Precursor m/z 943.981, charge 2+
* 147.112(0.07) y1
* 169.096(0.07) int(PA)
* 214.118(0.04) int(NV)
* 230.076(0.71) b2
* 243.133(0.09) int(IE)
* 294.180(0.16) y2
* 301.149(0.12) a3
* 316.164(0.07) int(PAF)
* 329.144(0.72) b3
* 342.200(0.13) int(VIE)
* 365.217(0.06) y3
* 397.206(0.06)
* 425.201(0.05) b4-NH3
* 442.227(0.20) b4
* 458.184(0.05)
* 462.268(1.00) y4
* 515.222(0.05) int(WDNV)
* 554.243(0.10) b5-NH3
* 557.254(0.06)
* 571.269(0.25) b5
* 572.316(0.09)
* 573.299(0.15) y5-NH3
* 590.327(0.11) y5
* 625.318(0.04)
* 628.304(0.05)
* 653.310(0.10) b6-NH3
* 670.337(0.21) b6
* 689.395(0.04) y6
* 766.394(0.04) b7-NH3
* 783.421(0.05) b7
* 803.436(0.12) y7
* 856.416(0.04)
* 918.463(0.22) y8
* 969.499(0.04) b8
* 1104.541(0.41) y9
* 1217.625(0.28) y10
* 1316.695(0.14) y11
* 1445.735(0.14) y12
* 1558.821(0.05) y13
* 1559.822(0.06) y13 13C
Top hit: DNVIEVLWDNVQPAFK [very high, 99%]
Modifications: none; Calculated monoisotopic mass: 1885.9574 Da; Share of listed intensity explained: 94%; Cleavages seen: 14 of 15; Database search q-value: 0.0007; Protein match: Metalloendopeptidase (LOC116290089, A0A6P8HBG8); Residues: 198-213

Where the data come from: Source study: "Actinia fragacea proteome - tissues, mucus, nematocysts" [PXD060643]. Derived from Actinia fragacea. Sample conditions: extract: SDT buffer protein extract, trypsin digest. Proteins were subjected to digestion with trypsin. Instrument used: Q Exactive HF. Fragmentation used: HCD.